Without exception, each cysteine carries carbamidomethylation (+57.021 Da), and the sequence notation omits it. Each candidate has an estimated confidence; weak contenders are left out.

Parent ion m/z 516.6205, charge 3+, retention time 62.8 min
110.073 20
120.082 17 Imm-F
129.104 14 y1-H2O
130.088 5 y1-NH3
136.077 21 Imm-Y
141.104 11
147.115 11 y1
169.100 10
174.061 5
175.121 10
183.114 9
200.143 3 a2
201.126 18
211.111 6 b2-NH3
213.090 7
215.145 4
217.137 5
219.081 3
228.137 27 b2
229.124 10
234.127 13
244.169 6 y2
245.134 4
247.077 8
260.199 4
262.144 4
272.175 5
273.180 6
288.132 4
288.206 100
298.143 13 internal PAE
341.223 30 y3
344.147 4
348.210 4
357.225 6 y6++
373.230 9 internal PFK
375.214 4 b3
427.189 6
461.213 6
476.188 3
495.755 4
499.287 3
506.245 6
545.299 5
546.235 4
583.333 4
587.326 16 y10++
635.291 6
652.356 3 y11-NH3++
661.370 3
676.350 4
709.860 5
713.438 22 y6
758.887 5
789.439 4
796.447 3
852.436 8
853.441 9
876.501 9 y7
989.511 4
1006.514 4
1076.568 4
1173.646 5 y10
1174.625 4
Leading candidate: INFPAEYPFKPPK
Posterior probability: 99%
Competing matches: none found
Mods: none
Theoretical neutral mass: 1546.8184 Da
Explained intensity: 38%
Protein: Ubiquitin-conjugating enzyme E2 L3 (UBE2L3, P68036)
Protein positions: 55-67
Species: Homo sapiens
Observed mass: 1546.840 Da
Peptide ends: one end was not made by the enzyme
Residues whose order the peaks leave open: I1-N2, P4-E6, P8-K10

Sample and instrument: Species sampled: Homo sapiens. Protein cleavage by trypsin. MS instrument: Q Exactive | fragmentation: HCD.